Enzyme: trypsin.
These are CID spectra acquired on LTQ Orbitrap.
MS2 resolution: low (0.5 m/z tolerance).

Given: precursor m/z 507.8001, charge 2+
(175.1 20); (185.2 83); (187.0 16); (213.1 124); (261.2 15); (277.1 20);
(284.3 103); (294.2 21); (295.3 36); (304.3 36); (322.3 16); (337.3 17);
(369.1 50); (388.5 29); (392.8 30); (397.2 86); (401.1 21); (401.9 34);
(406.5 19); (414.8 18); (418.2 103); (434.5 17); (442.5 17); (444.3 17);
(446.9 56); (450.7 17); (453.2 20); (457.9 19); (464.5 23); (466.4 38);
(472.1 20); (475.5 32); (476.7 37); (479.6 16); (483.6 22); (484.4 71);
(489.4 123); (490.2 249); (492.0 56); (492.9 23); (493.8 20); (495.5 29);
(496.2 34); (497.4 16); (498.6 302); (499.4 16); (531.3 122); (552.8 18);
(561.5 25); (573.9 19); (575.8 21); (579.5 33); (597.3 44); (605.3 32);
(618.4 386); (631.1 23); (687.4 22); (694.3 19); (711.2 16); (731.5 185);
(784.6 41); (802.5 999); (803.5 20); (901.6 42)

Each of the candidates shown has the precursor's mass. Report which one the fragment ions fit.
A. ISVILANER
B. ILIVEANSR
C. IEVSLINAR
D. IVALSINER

Chosen: D (IVALSINER). Matched ions (b and y): 7 for A, 4 for B, 4 for C and 15 for D.

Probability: 0.99
Matched peaks: 802.5 (y7), 618.4 (y5), 498.6 (p-H2O 2+), 731.5 (y6), 213.1 (b2), 531.3 (y4), 284.3 (b3), 418.2 (y3), 397.2 (b4), 185.2 (a2), 484.4 (b5), 597.3 (b6), 901.6 (y8), 466.4 (b5-H2O), 304.3 (y2), 401.9 (y7 2+), 579.5 (b6-H2O), 803.5 (y7 M+1)